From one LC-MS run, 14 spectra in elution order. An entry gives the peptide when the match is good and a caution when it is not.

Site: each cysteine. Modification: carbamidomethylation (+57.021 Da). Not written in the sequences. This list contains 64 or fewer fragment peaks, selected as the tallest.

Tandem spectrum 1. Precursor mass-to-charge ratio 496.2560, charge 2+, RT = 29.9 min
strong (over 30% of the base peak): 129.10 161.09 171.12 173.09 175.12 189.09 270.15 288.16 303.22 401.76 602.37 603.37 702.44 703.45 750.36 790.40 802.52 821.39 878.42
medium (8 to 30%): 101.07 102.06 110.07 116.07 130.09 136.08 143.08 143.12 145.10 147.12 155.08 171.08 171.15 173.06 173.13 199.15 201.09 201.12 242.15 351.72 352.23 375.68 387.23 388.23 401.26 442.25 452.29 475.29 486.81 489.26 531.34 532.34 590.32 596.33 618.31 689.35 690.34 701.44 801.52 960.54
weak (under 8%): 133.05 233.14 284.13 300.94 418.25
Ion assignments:
147.12,y1
475.29,y4
590.32,y5
750.36,y6
375.68,y6^2
821.39,y7
878.42,y8
171.12,b2
242.15,b3
129.10,y1-H2O
130.09,y1-NH3
143.12,a2
133.05,Imm-C(cam)
Putative IDs: {"LGACN[Deamidated]NTLK": "95%", "LGACNN[Deamidated]TLK": "5%"}
Precursor mass error: +17.1 ppm
Intensity explained: 21%
Source protein: Antithrombin-III (SERPINC1, P41361)

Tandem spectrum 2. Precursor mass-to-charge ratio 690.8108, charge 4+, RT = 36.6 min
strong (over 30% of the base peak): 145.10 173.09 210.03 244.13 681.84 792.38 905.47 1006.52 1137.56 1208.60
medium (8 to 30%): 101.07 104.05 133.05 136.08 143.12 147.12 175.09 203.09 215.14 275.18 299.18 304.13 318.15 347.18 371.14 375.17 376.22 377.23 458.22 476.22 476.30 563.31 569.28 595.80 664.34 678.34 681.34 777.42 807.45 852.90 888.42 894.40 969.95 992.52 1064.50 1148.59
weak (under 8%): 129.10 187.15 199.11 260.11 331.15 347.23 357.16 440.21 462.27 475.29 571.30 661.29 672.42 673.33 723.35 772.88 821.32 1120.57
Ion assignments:
147.12,y1
145.10,y4^3
1148.59,y11
723.35,y13^2
772.88,y14^2
852.90,y15^2
888.42,y16^2
969.95,y17^2
203.09,b2
661.29,b7
821.32,b8
129.10,y1-H2O
175.09,a2
104.05,Imm-M
133.05,Imm-C(cam)
136.08,Imm-Y
Putative IDs: {"MACGIGACYACVCHPTTGEETASKK selected as M+1": "90%"}
Intensity explained: 20%
Source protein: Dihydroorotate dehydrogenase B (NAD(+)), electron transfer subunit (pyrK, A0A2X0RHK3)

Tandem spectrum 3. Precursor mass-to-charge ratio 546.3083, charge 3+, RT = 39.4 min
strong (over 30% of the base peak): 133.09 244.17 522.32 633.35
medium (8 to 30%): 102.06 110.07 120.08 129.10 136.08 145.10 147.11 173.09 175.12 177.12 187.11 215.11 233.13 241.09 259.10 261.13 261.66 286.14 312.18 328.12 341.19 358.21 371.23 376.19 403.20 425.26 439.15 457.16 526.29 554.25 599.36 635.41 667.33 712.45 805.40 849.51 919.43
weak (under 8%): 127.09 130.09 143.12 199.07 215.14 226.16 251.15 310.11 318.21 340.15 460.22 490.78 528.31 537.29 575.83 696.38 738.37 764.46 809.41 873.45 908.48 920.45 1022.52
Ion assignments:
147.11,y1
244.17,y2
358.21,y3
599.36,y6
712.45,y7
849.51,y8
425.26,y8^2
490.78,y9^2
526.29,y10^2
575.83,y11^2
633.35,y12^2
173.09,b2
129.10,y1-H2O
130.09,y1-NH3
226.16,y2-H2O
341.19,y3-NH3
145.10,a2
286.14,int. DVA
340.15,int. AMH
110.07,Imm-H
Putative IDs: {"ATAKDVAMHIAAVNPK": "99%"}
Precursor mass error: +16.1 ppm
Intensity explained: 34%
Source protein: Elongation factor Ts (tsf, A0A1D2K631)
Specificity: one end was not made by the enzyme

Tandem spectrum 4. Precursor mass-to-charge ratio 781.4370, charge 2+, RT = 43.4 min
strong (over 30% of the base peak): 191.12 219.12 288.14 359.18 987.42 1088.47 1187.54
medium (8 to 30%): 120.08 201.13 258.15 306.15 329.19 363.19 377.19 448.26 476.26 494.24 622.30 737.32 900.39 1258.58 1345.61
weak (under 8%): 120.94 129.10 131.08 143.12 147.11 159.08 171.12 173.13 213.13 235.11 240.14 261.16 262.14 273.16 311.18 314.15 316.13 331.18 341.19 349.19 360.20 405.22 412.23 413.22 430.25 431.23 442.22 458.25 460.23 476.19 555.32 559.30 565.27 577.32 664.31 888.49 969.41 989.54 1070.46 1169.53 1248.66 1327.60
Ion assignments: none made
Putative IDs: no confident match

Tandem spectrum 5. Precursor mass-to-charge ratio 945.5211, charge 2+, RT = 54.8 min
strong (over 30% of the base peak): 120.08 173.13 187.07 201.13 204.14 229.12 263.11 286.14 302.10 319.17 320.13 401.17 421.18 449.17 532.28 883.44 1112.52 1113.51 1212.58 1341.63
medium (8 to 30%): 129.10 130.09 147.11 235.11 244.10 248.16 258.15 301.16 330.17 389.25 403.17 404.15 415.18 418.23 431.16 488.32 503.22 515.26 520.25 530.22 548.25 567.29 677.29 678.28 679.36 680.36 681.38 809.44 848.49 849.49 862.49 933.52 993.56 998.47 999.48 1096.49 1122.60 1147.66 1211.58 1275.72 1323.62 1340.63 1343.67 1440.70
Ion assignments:
147.11,y1
389.25,y3
488.32,y4
862.49,y8
933.52,y9
1147.66,y11
1275.72,y13
201.13,b2
129.10,y1-H2O
130.09,y1-NH3
258.15,y2-H2O
173.13,a2
Putative IDs: {"SLVDQAGATLAGM[Oxidation]GIVIEK selected as M+1": "90%"}
Intensity explained: 17%
Source protein: Xanthine phosphoribosyltransferase (xpt, A0A1D2K871)

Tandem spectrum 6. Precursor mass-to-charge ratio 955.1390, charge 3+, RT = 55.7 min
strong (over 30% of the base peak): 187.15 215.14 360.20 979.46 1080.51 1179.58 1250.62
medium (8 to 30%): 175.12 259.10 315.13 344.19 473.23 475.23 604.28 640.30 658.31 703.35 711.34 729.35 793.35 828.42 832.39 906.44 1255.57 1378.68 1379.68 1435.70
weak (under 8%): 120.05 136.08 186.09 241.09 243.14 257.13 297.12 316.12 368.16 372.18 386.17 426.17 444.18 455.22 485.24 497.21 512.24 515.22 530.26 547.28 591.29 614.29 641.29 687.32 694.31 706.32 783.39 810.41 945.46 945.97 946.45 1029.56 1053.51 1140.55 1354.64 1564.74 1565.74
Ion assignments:
175.12,y1
591.29,y5
706.32,y6
793.35,y7
906.44,y8
1053.51,y9
1140.55,y10
1255.57,y11
1354.64,y12
1029.56,b9
136.08,Imm-Y
Putative IDs: {"LATNKVECLYNTTVDSFISDQSNSR selected as M+1": "85%", "LATNKVECLYN[Deamidated]TTVDSFISDQSNSR": "5%"}
Intensity explained: 11%
Source protein: Ferredoxin--NADP reductase (BTBSAS_10012, A0A1D2KSF8)

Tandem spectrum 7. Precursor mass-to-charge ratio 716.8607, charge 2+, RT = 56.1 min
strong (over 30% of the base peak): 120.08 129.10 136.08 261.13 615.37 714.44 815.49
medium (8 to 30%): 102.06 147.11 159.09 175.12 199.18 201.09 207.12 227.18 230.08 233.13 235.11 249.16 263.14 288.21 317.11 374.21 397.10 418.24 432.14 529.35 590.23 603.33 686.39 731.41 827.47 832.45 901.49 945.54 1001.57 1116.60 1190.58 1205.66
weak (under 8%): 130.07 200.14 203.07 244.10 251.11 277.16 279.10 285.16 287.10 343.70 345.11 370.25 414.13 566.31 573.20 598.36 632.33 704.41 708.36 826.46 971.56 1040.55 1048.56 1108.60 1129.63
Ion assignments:
175.12,y1
288.21,y2
615.37,y5
714.44,y6
815.49,y7
1001.57,y8
1116.60,y9
203.07,b2
317.11,b3
432.14,b4
370.25,y3-NH3
414.13,b4-H2O
345.11,int. N[Deamidated]ND
159.09,Imm-W
Putative IDs: {"SN[Deamidated]NDWTVPMVIR": "95%"}
Precursor mass error: +17.6 ppm
Intensity explained: 35%
Source protein: Alpha-ketoacid dehydrogenase subunit beta (CNY62_01965, A0A1D2K762)

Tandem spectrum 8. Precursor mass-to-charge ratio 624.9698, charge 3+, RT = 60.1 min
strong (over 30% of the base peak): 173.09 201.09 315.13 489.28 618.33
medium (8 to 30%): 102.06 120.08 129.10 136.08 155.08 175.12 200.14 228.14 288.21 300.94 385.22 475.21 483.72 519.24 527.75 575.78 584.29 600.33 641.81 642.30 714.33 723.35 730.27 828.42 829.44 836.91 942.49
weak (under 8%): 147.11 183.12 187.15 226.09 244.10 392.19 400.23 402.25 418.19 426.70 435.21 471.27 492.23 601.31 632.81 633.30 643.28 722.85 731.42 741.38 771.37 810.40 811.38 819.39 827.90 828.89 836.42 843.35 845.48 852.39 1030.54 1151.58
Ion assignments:
175.12,y1
288.21,y2
402.25,y3
489.28,y4
435.21,y7^2
492.23,y8^2
527.75,y9^2
584.29,y10^2
641.81,y11^2
723.35,y12^2
836.91,y14^2
201.09,b2
315.13,b3
819.39,b7
385.22,y3-NH3
471.27,y4-H2O
852.39,y7-NH3
426.70,y7-NH3^2
483.72,y8-NH3^2
519.24,y9-NH3^2
575.78,y10-NH3^2
632.81,y11-H2O^2
633.30,y11-NH3^2
771.37,y13-NH3^2
827.90,y14-H2O^2
173.09,a2
200.14,int. NL-CO
226.09,int. EN-H2O
228.14,int. NL
244.10,int. EN
392.19,int. LYD
102.06,Imm-E
136.08,Imm-Y
Putative IDs: {"AENLYDIANNLESNLR plus an aluminium ion in place of three protons (+23.958 Da), site not determined": "90%"}
Source protein: UPF0342 protein BTBSAS_90085 (yheA, A0A1D2L2L8)

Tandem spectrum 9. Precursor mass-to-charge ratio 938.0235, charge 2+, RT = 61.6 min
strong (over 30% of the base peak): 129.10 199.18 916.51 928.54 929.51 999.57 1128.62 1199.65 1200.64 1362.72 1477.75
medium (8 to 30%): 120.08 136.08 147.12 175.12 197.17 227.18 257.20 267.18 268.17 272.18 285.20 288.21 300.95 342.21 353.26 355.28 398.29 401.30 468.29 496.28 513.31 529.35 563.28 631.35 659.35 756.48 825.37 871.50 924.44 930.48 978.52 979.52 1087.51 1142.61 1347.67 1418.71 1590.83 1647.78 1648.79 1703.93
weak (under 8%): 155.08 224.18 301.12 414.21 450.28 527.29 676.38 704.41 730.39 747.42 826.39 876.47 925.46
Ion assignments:
175.12,y1
288.21,y2
401.30,y3
529.35,y5
756.48,y7
871.50,y8
928.54,y9
999.57,y10
1128.62,y11
1199.65,y12
1362.72,y13
1477.75,y14
1590.83,y15
1703.93,y16
285.20,b2
398.29,b3
513.31,b4
676.38,b5
747.42,b6
267.18,b2-H2O
268.17,b2-NH3
496.28,b4-NH3
659.35,b5-NH3
730.39,b6-NH3
257.20,a2
929.51,prec-NH3^2
199.18,int. LL-CO
227.18,int. LL
342.21,int. LLD
136.08,Imm-Y
Putative IDs: {"[Carbamyl]-KLLDYAEAGDNIGALLR": "90%"}
Precursor mass error: +22.7 ppm
Intensity explained: 63%
Source protein: Elongation factor Tu (tuf, A0A1D2KGU1)

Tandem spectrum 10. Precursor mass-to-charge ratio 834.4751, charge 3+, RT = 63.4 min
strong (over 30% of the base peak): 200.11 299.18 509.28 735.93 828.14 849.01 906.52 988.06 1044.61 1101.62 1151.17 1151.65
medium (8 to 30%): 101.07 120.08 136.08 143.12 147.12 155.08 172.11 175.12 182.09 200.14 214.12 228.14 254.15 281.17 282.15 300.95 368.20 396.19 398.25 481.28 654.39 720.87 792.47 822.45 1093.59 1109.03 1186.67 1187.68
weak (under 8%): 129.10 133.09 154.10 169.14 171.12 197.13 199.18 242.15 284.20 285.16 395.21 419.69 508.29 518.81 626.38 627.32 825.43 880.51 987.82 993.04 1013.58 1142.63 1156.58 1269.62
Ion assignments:
175.12,y1
880.51,y8
518.81,y9^2
654.39,y12^2
735.93,y13^2
792.47,y14^2
849.01,y15^2
906.52,y16^2
988.06,y17^2
1044.61,y18^2
1101.62,y19^2
1151.17,y20^2
1186.67,y21^2
200.11,b2
299.18,b3
182.09,b2-H2O
281.17,b3-H2O
282.15,b3-NH3
395.21,b4-H2O
396.19,b4-NH3
508.29,b5-H2O
509.28,b5-NH3
101.07,a1
172.11,a2
828.14,prec-H2O^3
143.12,int. AV-CO
169.14,int. PV-CO
171.12,int. AV
197.13,int. PV
200.14,int. NL-CO
214.12,int. VN
228.14,int. NL
285.16,int. AVN
398.25,int. AVNL
136.08,Imm-Y
Putative IDs: {"QAVNLYDLLYGTIRPVQPLNGR selected as M+1": "99%"}
Intensity explained: 76%
Source protein: Carbonic anhydrase (BTBSAS_10144, A0A1D2KNE6)

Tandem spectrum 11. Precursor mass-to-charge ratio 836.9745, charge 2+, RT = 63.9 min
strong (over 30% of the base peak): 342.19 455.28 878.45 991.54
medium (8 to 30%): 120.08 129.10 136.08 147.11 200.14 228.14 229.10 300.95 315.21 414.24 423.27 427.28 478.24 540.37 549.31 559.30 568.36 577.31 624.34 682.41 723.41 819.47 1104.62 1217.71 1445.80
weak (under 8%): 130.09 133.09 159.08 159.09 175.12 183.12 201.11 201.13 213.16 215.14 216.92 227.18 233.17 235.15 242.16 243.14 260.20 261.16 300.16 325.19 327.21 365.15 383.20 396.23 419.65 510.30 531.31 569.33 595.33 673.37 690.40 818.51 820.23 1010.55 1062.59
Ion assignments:
175.12,y1
595.33,y5
878.45,y8
991.54,y9
1104.62,y10
1217.71,y11
1445.80,y13
723.41,y13^2
228.14,b2
325.19,b3
682.41,b6
200.14,a2
342.19,int. IPM
455.28,int. IPML
568.36,int. PMLLL
120.08,Imm-F
Putative IDs: {"NIPMLLLPADTFATR": "90%"}
Precursor mass error: +19.5 ppm
Intensity explained: 52%
Source protein: 3D-(3,5/4)-trihydroxycyclohexane-1,2-dione acylhydrolase (Decyclizing) (iolD, A0A1D2LCV4)
Specificity: one end was not made by the enzyme

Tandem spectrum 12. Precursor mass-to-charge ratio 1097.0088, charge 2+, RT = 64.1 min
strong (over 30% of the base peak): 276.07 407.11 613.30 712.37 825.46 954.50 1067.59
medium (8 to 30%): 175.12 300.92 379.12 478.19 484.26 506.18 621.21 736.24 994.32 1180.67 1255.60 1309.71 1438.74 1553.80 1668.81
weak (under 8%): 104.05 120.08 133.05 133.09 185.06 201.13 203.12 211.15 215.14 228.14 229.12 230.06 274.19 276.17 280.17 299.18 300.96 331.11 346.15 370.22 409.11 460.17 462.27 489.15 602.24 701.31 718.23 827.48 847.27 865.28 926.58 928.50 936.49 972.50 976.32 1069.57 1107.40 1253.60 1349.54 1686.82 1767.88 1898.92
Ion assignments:
175.12,y1
276.17,y2
462.27,y4
928.50,y8
1255.60,y11
506.18,b4
621.21,b5
489.15,b4-NH3
120.08,Imm-F
Putative IDs: {"FDNEDGFLPDDHTEVSVTR": "45%"}

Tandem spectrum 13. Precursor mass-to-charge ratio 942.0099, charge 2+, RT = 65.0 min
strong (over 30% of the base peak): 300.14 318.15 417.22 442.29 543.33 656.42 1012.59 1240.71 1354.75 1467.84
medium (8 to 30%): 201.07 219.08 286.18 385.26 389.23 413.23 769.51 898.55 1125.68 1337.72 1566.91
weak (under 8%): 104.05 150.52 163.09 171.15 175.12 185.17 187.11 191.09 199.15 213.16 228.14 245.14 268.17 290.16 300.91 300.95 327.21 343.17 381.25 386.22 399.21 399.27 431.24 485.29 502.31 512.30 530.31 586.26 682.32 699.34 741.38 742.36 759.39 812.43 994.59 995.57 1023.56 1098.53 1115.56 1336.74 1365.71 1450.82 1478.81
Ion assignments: none made
Putative IDs: no reliable match

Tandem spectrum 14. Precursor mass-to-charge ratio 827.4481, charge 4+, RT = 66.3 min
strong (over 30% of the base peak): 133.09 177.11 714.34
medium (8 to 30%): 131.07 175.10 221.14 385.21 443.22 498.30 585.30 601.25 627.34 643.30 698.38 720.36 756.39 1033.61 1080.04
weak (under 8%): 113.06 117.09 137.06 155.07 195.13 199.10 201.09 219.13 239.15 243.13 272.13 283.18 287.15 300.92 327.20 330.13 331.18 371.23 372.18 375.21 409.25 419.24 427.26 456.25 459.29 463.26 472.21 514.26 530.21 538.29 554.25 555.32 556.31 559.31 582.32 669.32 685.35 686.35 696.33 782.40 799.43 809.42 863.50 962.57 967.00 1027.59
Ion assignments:
559.31,y5
967.00,y17^2
1080.04,y19^2
720.36,y19^3
863.50,b8
962.57,b9
1033.61,b10
Putative IDs: {"APLPLIEEVALPETEEERVSMADLLGAFHK selected as M+2": "60%"}

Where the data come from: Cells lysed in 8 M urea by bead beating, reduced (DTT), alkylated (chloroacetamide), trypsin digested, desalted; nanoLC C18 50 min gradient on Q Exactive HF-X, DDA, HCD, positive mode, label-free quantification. Proteins were proteolysed with trypsin. Recorded with HCD fragmentation (instrument: Q Exactive HF-X).